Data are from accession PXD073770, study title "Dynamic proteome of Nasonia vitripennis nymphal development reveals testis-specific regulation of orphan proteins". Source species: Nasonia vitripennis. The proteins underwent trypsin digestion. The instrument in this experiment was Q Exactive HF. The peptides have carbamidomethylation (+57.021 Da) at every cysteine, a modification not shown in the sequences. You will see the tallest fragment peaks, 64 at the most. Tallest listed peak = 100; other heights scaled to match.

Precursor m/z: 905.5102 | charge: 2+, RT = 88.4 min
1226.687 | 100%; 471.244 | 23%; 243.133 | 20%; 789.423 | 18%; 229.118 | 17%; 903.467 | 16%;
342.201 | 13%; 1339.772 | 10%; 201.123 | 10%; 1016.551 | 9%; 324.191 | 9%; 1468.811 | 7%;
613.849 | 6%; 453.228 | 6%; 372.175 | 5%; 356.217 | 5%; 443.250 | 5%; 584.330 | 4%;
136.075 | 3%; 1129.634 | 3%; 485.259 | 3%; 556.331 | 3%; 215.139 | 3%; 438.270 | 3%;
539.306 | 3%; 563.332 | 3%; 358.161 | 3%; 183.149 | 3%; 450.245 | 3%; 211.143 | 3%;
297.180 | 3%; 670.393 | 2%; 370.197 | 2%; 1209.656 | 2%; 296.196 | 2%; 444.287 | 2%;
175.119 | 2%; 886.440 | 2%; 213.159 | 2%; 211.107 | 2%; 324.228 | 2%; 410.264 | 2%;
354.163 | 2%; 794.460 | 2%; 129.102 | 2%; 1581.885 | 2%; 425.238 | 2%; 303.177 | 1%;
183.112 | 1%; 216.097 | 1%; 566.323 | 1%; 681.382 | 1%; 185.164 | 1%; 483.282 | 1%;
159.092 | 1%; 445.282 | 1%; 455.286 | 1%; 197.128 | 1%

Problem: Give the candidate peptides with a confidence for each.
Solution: EVIELPLLNPELFQR
ID confidence: very strong, 99%

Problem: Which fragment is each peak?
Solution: [(175.119, "y1"), (303.177, "y2"), (450.245, "y3"), (563.332, "y4"), (789.423, "y6"), (903.467, "y7"), (1016.551, "y8"), (1129.634, "y9"), (1226.687, "y10"), (613.849, "y10(2+)"), (1339.772, "y11"), (670.393, "y11(2+)"), (1468.811, "y12"), (1581.885, "y13"), (229.118, "b2"), (342.201, "b3"), (471.244, "b4"), (584.330, "b5"), (681.382, "b6"), (794.460, "b7"), (886.440, "y7-NH3"), (1209.656, "y10-NH3"), (211.107, "b2-H2O"), (324.191, "b3-H2O"), (566.323, "b5-H2O"), (201.123, "a2"), (443.250, "a4"), (556.331, "a5"), (183.149, "internal LP-CO"), (185.164, "internal VI-CO"), (211.143, "internal LP"), (213.159, "internal VI"), (215.139, "internal IE-CO"), (243.133, "internal IE"), (324.228, "internal LPL"), (356.217, "internal IEL"), (438.270, "internal PLLN"), (455.286, "internal VIEL")]

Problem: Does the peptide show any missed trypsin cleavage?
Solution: None.

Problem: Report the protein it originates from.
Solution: AAA+ ATPase domain-containing protein (100117671, A0A7M7IML9), residues 151 to 165.

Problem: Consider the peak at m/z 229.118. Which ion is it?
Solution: The ion at m/z 229.118 is b2, corresponding to the first 2 residues (EV), charge 1+.

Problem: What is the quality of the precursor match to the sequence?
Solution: Taking 905.5091 as the calculated m/z, the error equals +1.2 ppm.